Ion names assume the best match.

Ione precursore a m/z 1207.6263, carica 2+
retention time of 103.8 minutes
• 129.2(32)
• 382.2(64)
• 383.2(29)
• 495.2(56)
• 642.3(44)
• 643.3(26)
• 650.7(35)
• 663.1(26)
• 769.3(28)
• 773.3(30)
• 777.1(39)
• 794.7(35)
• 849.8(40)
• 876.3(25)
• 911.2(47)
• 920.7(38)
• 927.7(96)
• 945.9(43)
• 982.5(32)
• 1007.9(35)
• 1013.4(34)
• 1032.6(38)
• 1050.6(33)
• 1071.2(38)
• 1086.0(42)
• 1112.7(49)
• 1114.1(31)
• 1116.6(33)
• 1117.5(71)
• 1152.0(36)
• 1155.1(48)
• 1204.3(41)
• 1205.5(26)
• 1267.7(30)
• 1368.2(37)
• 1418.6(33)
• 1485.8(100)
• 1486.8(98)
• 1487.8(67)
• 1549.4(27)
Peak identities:
m/z 1117.5: y10
m/z 1204.3: y11
m/z 1485.8: y14
m/z 382.2: a5
m/z 129.2: a2 or y1-H2O
m/z 1205.5: y11 13C
m/z 1486.8: y14 13C
Plausible peptides:
1) GVPGVQIFMPALSPTMEEGNIVK | weak
Neutral mass: 2413.238 Da

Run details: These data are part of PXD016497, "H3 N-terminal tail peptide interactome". The sample was taken from Xenopus laevis. The study asks why the histone variant H3.3, and in particular its serine 31, is required for Xenopus gastrulation. Biotinylated H3.3 N-terminal tail peptides (wild type, S31A, phospho-mimic S31D) were used as baits in pull-downs from interphase or mitotic Xenopus egg extracts to identify proteins attracted or repelled by the S31 change. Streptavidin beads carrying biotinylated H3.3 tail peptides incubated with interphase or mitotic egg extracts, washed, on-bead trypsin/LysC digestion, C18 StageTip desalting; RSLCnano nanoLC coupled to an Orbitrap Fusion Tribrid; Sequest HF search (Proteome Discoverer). Conditions of this sample: material: egg extract; extract: biotinylated H3.3 N-terminal tail peptide pull-down, streptavidin beads. The digestion used trypsin. The peptide ions were fragmented by HCD. MS2 resolution: low (0.5 m/z tolerance).